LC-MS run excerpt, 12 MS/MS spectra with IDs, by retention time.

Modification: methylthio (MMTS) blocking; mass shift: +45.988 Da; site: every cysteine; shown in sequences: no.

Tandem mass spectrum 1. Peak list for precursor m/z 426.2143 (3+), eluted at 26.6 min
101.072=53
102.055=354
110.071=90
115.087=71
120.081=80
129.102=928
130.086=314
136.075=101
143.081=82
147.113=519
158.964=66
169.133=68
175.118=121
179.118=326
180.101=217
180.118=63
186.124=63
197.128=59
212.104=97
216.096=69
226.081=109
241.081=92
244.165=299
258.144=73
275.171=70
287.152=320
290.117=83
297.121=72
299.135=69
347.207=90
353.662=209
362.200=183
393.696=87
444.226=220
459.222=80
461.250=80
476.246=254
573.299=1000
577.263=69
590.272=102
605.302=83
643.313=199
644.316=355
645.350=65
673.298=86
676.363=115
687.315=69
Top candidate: KFANENPNSQK [99%]
Mods: none
Theoretical neutral mass: 1275.6208 Da
Precursor mass error: +0.2 ppm
Cleavages seen: 7 of 10
Organism: Saccharomyces cerevisiae
Fragment annotation:
101.072=53 = Imm-Q
102.055=354 = Imm-E
110.071=90 = none
115.087=71 = none
120.081=80 = Imm-F
129.102=928 = y1-H2O
130.086=314 = y1-NH3
136.075=101 = none
143.081=82 = none
147.113=519 = y1
158.964=66 = none
169.133=68 = none
175.118=121 = none
179.118=326 = none
180.101=217 = none
180.118=63 = none
186.124=63 = none
197.128=59 = none
212.104=97 = internal-NP
216.096=69 = internal-SQ
226.081=109 = none
241.081=92 = none
244.165=299 = none
258.144=73 = y2-NH3
275.171=70 = y2
287.152=320 = y5^2+
290.117=83 = none
297.121=72 = none
299.135=69 = internal-PNS
347.207=90 = b3
353.662=209 = none
362.200=183 = y3
393.696=87 = none
444.226=220 = b4-NH3
459.222=80 = y4-NH3
461.250=80 = b4
476.246=254 = y4
573.299=1000 = y5
577.263=69 = none
590.272=102 = none
605.302=83 = none
643.313=199 = none
644.316=355 = none
645.350=65 = none
673.298=86 = none
676.363=115 = none
687.315=69 = b6-NH3

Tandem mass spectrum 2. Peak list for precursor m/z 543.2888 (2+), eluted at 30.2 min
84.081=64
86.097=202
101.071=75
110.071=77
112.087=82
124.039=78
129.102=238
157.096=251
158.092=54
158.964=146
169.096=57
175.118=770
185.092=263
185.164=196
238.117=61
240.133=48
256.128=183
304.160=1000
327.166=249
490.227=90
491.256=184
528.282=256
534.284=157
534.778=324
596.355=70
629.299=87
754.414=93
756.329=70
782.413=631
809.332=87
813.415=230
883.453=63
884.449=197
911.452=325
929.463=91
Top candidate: SPAAIRGEER [99%]
Mods: none
Theoretical neutral mass: 1084.5625 Da
Precursor mass error: +0.5 ppm
Cleavages seen: 6 of 9
Organism: Saccharomyces cerevisiae
Fragment annotation:
84.081=64 = none
86.097=202 = Imm-L/I
101.071=75 = none
110.071=77 = none
112.087=82 = Imm-R-NH3
124.039=78 = none
129.102=238 = none
157.096=251 = a2
158.092=54 = y1-NH3
158.964=146 = none
169.096=57 = internal-PA
175.118=770 = y1
185.092=263 = b2
185.164=196 = none
238.117=61 = b3-H2O
240.133=48 = internal-PAA
256.128=183 = b3
304.160=1000 = y2
327.166=249 = b4
490.227=90 = y4
491.256=184 = y9-NH3^2+
528.282=256 = none
534.284=157 = parent-H2O^2+
534.778=324 = parent-NH3^2+
596.355=70 = b6
629.299=87 = y5-NH3
754.414=93 = a8
756.329=70 = none
782.413=631 = b8
809.332=87 = none
813.415=230 = y7-NH3
883.453=63 = none
884.449=197 = y8-NH3
911.452=325 = b9
929.463=91 = none

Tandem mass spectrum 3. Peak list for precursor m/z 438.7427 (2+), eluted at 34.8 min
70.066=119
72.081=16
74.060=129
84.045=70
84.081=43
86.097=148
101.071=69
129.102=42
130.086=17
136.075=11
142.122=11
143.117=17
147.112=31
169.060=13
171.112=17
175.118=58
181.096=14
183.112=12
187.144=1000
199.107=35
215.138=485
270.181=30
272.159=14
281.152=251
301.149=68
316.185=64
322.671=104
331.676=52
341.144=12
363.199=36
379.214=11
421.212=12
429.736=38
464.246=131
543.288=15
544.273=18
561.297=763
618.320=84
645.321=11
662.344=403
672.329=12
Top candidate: TLTPTSTR [99%]
Mods: none
Theoretical neutral mass: 875.4712 Da
Precursor mass error: -0.5 ppm
Cleavages seen: 5 of 7
Organism: Saccharomyces cerevisiae
Fragment annotation:
70.066=119 = Imm-P
72.081=16 = none
74.060=129 = a1
84.045=70 = none
84.081=43 = none
86.097=148 = Imm-L/I
101.071=69 = none
129.102=42 = none
130.086=17 = none
136.075=11 = none
142.122=11 = none
143.117=17 = none
147.112=31 = none
169.060=13 = none
171.112=17 = internal-TP-CO
175.118=58 = y1
181.096=14 = internal-TP-H2O
183.112=12 = none
187.144=1000 = a2
199.107=35 = internal-TP
215.138=485 = b2
270.181=30 = none
272.159=14 = none
281.152=251 = y5^2+
301.149=68 = none
316.185=64 = b3
322.671=104 = y6-H2O^2+
331.676=52 = y6^2+
341.144=12 = none
363.199=36 = y3
379.214=11 = y7-H2O^2+
421.212=12 = none
429.736=38 = parent-H2O^2+
464.246=131 = y4
543.288=15 = y5-H2O
544.273=18 = y5-NH3
561.297=763 = y5
618.320=84 = none
645.321=11 = y6-NH3
662.344=403 = y6
672.329=12 = none

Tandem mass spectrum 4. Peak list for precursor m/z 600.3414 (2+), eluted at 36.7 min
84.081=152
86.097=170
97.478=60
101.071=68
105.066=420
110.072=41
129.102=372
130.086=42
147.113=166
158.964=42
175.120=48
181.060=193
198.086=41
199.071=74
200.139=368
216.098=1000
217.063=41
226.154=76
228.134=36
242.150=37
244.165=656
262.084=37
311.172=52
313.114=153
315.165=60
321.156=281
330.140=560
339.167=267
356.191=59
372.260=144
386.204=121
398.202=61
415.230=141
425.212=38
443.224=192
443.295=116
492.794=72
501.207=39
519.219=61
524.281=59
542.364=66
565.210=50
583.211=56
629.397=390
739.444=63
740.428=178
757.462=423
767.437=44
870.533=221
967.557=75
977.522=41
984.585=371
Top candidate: SQNIQSVAKPK [99%]
Mods: none
Theoretical neutral mass: 1198.6670 Da
Precursor mass error: +1.1 ppm
Cleavages seen: 9 of 10
Organism: Saccharomyces cerevisiae
Fragment annotation:
84.081=152 = Imm-K-NH3
86.097=170 = Imm-L/I
97.478=60 = none
101.071=68 = Imm-Q
105.066=420 = none
110.072=41 = none
129.102=372 = y1-H2O
130.086=42 = y1-NH3
147.113=166 = y1
158.964=42 = none
175.120=48 = none
181.060=193 = none
198.086=41 = b2-H2O
199.071=74 = b2-NH3
200.139=368 = internal-AK
216.098=1000 = b2
217.063=41 = none
226.154=76 = y2-H2O
228.134=36 = internal-NI
242.150=37 = internal-IQ
244.165=656 = y2
262.084=37 = none
311.172=52 = none
313.114=153 = b3-NH3
315.165=60 = internal-QSV
321.156=281 = none
330.140=560 = b3
339.167=267 = none
356.191=59 = internal-QNI
372.260=144 = y3
386.204=121 = internal-QSVA
398.202=61 = none
415.230=141 = a4
425.212=38 = b4-H2O
443.224=192 = b4
443.295=116 = y4
492.794=72 = y9^2+
501.207=39 = none
519.219=61 = none
524.281=59 = none
542.364=66 = y5
565.210=50 = none
583.211=56 = none
629.397=390 = y6
739.444=63 = y7-H2O
740.428=178 = y7-NH3
757.462=423 = y7
767.437=44 = none
870.533=221 = y8
967.557=75 = y9-NH3
977.522=41 = none
984.585=371 = y9

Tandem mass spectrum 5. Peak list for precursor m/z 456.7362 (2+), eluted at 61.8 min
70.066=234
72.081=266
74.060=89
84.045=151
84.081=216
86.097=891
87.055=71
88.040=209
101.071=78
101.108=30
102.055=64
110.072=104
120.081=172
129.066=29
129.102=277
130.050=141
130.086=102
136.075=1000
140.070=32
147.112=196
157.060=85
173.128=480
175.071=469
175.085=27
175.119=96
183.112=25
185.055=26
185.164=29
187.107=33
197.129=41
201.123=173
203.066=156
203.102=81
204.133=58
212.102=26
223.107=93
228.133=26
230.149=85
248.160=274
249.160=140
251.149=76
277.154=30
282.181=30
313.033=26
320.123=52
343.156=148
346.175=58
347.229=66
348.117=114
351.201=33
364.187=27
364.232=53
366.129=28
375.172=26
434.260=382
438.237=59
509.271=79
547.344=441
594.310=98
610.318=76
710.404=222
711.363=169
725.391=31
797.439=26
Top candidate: DSYLSVTK [99%]
Mods: none
Theoretical neutral mass: 911.4600 Da
Precursor mass error: -2.4 ppm
Cleavages seen: 7 of 7
Organism: Saccharomyces cerevisiae
Fragment annotation:
70.066=234 = none
72.081=266 = Imm-V
74.060=89 = Imm-T
84.045=151 = none
84.081=216 = Imm-K-NH3
86.097=891 = Imm-L/I
87.055=71 = none
88.040=209 = a1
101.071=78 = none
101.108=30 = Imm-K
102.055=64 = none
110.072=104 = none
120.081=172 = none
129.066=29 = none
129.102=277 = y1-H2O
130.050=141 = none
130.086=102 = y1-NH3
136.075=1000 = Imm-Y
140.070=32 = none
147.112=196 = y1
157.060=85 = none
173.128=480 = none
175.071=469 = a2
175.085=27 = none
175.119=96 = none
183.112=25 = none
185.055=26 = b2-H2O
185.164=29 = none
187.107=33 = internal-SV
197.129=41 = none
201.123=173 = none
203.066=156 = b2
203.102=81 = none
204.133=58 = none
212.102=26 = none
223.107=93 = none
228.133=26 = none
230.149=85 = y2-H2O
248.160=274 = y2
249.160=140 = internal-YL-CO
251.149=76 = none
277.154=30 = internal-YL
282.181=30 = none
313.033=26 = none
320.123=52 = none
343.156=148 = none
346.175=58 = internal-SYL-H2O
347.229=66 = y3
348.117=114 = b3-H2O
351.201=33 = none
364.187=27 = internal-SYL
364.232=53 = none
366.129=28 = b3
375.172=26 = none
434.260=382 = y4
438.237=59 = none
509.271=79 = none
547.344=441 = y5
594.310=98 = none
610.318=76 = none
710.404=222 = y6
711.363=169 = none
725.391=31 = none
797.439=26 = y7
Likely co-fragmented peptide: SLTTASFGK [z=2] - b2 201.123, y2 204.133, y3 351.201, y4 438.237, y5 509.271, y6 610.318, y7 711.363

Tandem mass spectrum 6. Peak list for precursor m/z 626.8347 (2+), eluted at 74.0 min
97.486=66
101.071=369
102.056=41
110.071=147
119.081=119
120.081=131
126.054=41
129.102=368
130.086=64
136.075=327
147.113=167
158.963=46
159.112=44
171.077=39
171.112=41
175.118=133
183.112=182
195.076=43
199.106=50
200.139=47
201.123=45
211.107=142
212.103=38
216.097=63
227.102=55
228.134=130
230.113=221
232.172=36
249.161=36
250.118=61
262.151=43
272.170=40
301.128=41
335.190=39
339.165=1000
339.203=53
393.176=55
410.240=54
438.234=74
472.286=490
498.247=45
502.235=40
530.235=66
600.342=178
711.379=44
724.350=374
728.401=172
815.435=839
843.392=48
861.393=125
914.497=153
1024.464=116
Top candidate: [-17.0265]-QVQVSQQPLSR [99%]
Mods: cyclisation to pyroglutamate on the N-terminus
Theoretical neutral mass: 1251.6571 Da
Precursor mass error: -1.8 ppm
Cleavages seen: 8 of 10
Organism: Saccharomyces cerevisiae
Fragment annotation:
97.486=66 = none
101.071=369 = Imm-Q
102.056=41 = none
110.071=147 = none
119.081=119 = none
120.081=131 = none
126.054=41 = none
129.102=368 = none
130.086=64 = none
136.075=327 = none
147.113=167 = none
158.963=46 = none
159.112=44 = none
171.077=39 = none
171.112=41 = none
175.118=133 = y1
183.112=182 = a2
195.076=43 = none
199.106=50 = none
200.139=47 = internal-VQ-CO
201.123=45 = internal-LS
211.107=142 = b2
212.103=38 = none
216.097=63 = internal-SQ
227.102=55 = none
228.134=130 = internal-VQ
230.113=221 = none
232.172=36 = none
249.161=36 = none
250.118=61 = none
262.151=43 = y2
272.170=40 = none
301.128=41 = none
335.190=39 = none
339.165=1000 = b3
339.203=53 = internal-QPL
393.176=55 = none
410.240=54 = a4
438.234=74 = b4
472.286=490 = y4
498.247=45 = none
502.235=40 = none
530.235=66 = none
600.342=178 = y5
711.379=44 = y6-NH3
724.350=374 = none
728.401=172 = y6
815.435=839 = y7
843.392=48 = none
861.393=125 = none
914.497=153 = y8
1024.464=116 = none

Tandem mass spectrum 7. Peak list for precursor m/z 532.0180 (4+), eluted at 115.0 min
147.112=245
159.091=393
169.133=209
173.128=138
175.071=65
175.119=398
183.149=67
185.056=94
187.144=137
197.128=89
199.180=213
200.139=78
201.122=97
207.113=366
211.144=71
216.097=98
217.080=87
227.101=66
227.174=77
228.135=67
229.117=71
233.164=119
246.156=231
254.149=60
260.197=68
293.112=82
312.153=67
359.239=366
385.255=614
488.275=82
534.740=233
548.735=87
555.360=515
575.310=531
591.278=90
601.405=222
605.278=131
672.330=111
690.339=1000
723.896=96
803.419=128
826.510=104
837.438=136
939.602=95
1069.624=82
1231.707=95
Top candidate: NDGSKDHGDGILLIDSEIAR [90%]
Mods: none
Theoretical neutral mass: 2124.0447 Da
Precursor mass error: -0.9 ppm
Cleavages seen: 9 of 19
Organism: Saccharomyces cerevisiae
Fragment annotation:
147.112=245 = none
159.091=393 = none
169.133=209 = none
173.128=138 = none
175.071=65 = none
175.119=398 = y1
183.149=67 = none
185.056=94 = none
187.144=137 = none
197.128=89 = none
199.180=213 = none
200.139=78 = none
201.122=97 = none
207.113=366 = none
211.144=71 = none
216.097=98 = none
217.080=87 = none
227.101=66 = none
227.174=77 = none
228.135=67 = none
229.117=71 = none
233.164=119 = none
246.156=231 = y2
254.149=60 = none
260.197=68 = none
293.112=82 = none
312.153=67 = none
359.239=366 = y3
385.255=614 = none
488.275=82 = y4
534.740=233 = none
548.735=87 = b11^2+
555.360=515 = none
575.310=531 = y5
591.278=90 = none
601.405=222 = none
605.278=131 = b12^2+
672.330=111 = y6-H2O
690.339=1000 = y6
723.896=96 = none
803.419=128 = y7
826.510=104 = none
837.438=136 = none
939.602=95 = none
1069.624=82 = none
1231.707=95 = none

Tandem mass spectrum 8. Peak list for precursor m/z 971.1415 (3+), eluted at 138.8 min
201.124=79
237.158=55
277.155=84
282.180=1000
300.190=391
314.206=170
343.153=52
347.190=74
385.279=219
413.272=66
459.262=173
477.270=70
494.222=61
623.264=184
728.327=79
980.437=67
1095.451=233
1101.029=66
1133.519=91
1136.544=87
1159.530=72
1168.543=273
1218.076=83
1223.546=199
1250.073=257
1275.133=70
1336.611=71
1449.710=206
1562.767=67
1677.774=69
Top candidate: VSLLYANETENDILLKDELDEM[+15.9949]AEK [90%]
Mods: oxidation on M22
Theoretical neutral mass: 2910.4056 Da
Precursor mass error: -1.0 ppm
Cleavages seen: 11 of 24
Organism: Saccharomyces cerevisiae
Fragment annotation:
201.124=79 = internal-SL
237.158=55 = none
277.155=84 = internal-LY
282.180=1000 = b3-H2O
300.190=391 = b3
314.206=170 = internal-SLL
343.153=52 = none
347.190=74 = y3
385.279=219 = a4
413.272=66 = b4
459.262=173 = none
477.270=70 = internal-SLLY
494.222=61 = y4
623.264=184 = y5
728.327=79 = none
980.437=67 = y8
1095.451=233 = y9
1101.029=66 = none
1133.519=91 = none
1136.544=87 = b20-NH3^2+
1159.530=72 = y20-H2O^2+
1168.543=273 = y20^2+
1218.076=83 = y21-CH4SO^2+
1223.546=199 = y10
1250.073=257 = y21^2+
1275.133=70 = none
1336.611=71 = y11
1449.710=206 = y12
1562.767=67 = none
1677.774=69 = none

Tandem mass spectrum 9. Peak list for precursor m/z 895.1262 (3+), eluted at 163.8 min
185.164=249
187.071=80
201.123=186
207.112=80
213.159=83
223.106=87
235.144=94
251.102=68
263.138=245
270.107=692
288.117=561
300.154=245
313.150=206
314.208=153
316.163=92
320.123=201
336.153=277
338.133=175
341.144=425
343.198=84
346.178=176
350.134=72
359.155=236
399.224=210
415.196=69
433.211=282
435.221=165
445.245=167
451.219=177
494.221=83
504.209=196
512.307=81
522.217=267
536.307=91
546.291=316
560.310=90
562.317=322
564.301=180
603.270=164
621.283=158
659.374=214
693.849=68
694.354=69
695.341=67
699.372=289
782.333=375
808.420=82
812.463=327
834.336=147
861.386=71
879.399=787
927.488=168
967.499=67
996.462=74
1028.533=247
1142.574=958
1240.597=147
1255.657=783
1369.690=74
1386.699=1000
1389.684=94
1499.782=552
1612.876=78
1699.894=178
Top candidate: ADTAYVLSYSLIMLNTDLHSSQIK [99%]
Mods: none
Theoretical neutral mass: 2682.3575 Da
Precursor mass error: -0.3 ppm
Cleavages seen: 16 of 23
Organism: Saccharomyces cerevisiae
Fragment annotation:
185.164=249 = internal-VL-CO
187.071=80 = b2
201.123=186 = internal-LS
207.112=80 = none
213.159=83 = internal-VL
223.106=87 = internal-SY-CO
235.144=94 = internal-YV-CO
251.102=68 = internal-SY
263.138=245 = internal-YV
270.107=692 = b3-H2O
288.117=561 = b3
300.154=245 = none
313.150=206 = none
314.208=153 = internal-SLI
316.163=92 = none
320.123=201 = internal-SYS-H2O
336.153=277 = internal-TAY
338.133=175 = internal-SYS
341.144=425 = b4-H2O
343.198=84 = none
346.178=176 = none
350.134=72 = none
359.155=236 = b4
399.224=210 = none
415.196=69 = none
433.211=282 = none
435.221=165 = internal-TAYV
445.245=167 = internal-SLIM
451.219=177 = internal-LSYS
494.221=83 = a5
504.209=196 = b5-H2O
512.307=81 = none
522.217=267 = b5
536.307=91 = none
546.291=316 = none
560.310=90 = none
562.317=322 = y5
564.301=180 = none
603.270=164 = b6-H2O
621.283=158 = b6
659.374=214 = none
693.849=68 = y12^2+
694.354=69 = y12^2+ iso1
695.341=67 = none
699.372=289 = y6
782.333=375 = none
808.420=82 = none
812.463=327 = y7
834.336=147 = none
861.386=71 = none
879.399=787 = none
927.488=168 = y8
967.499=67 = none
996.462=74 = none
1028.533=247 = y9
1142.574=958 = y10
1240.597=147 = none
1255.657=783 = y11
1369.690=74 = none
1386.699=1000 = y12
1389.684=94 = none
1499.782=552 = y13
1612.876=78 = y14
1699.894=178 = y15

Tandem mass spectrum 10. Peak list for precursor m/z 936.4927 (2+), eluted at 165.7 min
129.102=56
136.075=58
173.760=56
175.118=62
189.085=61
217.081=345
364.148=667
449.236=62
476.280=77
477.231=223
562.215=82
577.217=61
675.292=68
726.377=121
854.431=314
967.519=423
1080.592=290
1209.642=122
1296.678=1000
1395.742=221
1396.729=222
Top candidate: SEFLVSEIIQSYTSLR [99%]
Mods: none
Theoretical neutral mass: 1870.9676 Da
Precursor mass error: +1.7 ppm
Cleavages seen: 11 of 15
Organism: Saccharomyces cerevisiae
Fragment annotation:
129.102=56 = none
136.075=58 = Imm-Y
173.760=56 = none
175.118=62 = y1
189.085=61 = a2
217.081=345 = b2
364.148=667 = b3
449.236=62 = a4
476.280=77 = y4
477.231=223 = b4
562.215=82 = none
577.217=61 = none
675.292=68 = none
726.377=121 = y6
854.431=314 = y7
967.519=423 = y8
1080.592=290 = y9
1209.642=122 = y10
1296.678=1000 = y11
1395.742=221 = y12
1396.729=222 = none

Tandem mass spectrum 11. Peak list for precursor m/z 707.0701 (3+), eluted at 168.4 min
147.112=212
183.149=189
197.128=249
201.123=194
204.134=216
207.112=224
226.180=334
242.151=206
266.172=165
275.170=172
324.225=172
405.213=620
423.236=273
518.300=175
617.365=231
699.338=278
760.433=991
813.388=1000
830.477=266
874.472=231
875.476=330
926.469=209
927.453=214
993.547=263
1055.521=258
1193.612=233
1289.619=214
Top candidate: IYQIVPLLASFNPQLFAGK [90%]
Mods: none
Theoretical neutral mass: 2118.1877 Da
Precursor mass error: +0.3 ppm
Cleavages seen: 8 of 18
Organism: Saccharomyces cerevisiae
Fragment annotation:
147.112=212 = y1
183.149=189 = none
197.128=249 = none
201.123=194 = none
204.134=216 = y2
207.112=224 = none
226.180=334 = none
242.151=206 = none
266.172=165 = none
275.170=172 = y3
324.225=172 = internal-PLL
405.213=620 = b3
423.236=273 = none
518.300=175 = b4
617.365=231 = b5
699.338=278 = none
760.433=991 = y7
813.388=1000 = none
830.477=266 = none
874.472=231 = y8
875.476=330 = none
926.469=209 = none
927.453=214 = none
993.547=263 = none
1055.521=258 = none
1193.612=233 = none
1289.619=214 = none

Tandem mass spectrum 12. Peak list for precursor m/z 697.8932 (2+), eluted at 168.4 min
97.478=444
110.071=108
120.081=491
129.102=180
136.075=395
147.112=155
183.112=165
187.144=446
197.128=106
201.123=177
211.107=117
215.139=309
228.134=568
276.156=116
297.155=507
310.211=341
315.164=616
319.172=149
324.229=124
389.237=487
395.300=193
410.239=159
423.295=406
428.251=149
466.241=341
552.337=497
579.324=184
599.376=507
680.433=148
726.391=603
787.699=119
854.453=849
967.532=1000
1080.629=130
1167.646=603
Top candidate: INSLLQFLFGSR [99%]
Mods: none
Theoretical neutral mass: 1393.7718 Da
Precursor mass error: +0.0 ppm
Cleavages seen: 8 of 11
Organism: Saccharomyces cerevisiae
Fragment annotation:
97.478=444 = none
110.071=108 = none
120.081=491 = Imm-F
129.102=180 = none
136.075=395 = none
147.112=155 = none
183.112=165 = internal-SL-H2O
187.144=446 = none
197.128=106 = none
201.123=177 = internal-SL
211.107=117 = b2-NH3
215.139=309 = none
228.134=568 = b2
276.156=116 = none
297.155=507 = b3-H2O
310.211=341 = none
315.164=616 = b3
319.172=149 = y3
324.229=124 = none
389.237=487 = none
395.300=193 = none
410.239=159 = b4-H2O
423.295=406 = none
428.251=149 = b4
466.241=341 = y4
552.337=497 = none
579.324=184 = y5
599.376=507 = none
680.433=148 = none
726.391=603 = y6
787.699=119 = none
854.453=849 = y7
967.532=1000 = y8
1080.629=130 = y9
1167.646=603 = y10

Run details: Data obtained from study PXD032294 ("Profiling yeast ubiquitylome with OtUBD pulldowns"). Origin (species): Saccharomyces cerevisiae. Protease used: trypsin. Tandem mass spectra were obtained on Q Exactive.